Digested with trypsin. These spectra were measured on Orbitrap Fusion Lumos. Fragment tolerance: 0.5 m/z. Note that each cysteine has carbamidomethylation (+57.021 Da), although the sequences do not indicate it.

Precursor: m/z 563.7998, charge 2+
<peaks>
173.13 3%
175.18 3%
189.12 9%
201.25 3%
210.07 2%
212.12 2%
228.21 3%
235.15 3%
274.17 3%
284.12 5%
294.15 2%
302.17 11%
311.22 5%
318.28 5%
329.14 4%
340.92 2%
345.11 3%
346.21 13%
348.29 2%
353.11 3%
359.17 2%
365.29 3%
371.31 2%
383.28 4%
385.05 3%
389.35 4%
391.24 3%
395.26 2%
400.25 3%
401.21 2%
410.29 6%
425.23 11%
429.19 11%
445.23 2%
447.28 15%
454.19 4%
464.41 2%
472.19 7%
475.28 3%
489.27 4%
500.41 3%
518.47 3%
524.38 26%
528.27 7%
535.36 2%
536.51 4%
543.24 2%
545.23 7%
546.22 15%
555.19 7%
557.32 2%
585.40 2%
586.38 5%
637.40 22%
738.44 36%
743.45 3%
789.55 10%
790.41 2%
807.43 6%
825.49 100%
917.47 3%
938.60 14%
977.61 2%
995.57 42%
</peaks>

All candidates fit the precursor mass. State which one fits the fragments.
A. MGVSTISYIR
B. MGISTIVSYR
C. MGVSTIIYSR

Pick B, MGISTIVSYR. A count of matched b and y ions gives 4 for A, 12 for B and 5 for C.

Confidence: 99%
Peak labels:
175.18	y1
189.12	b2
274.17	a3
284.12	b3-18
302.17	b3
371.31	b4-18
389.35	b4
425.23	y3
472.19	b5-18
524.38	y4
585.40	b6-18
637.40	y5
738.44	y6
789.55	b8
790.41	b8 13C
807.43	y7-18
825.49	y7
938.60	y8
977.61	y9-18
995.57	y9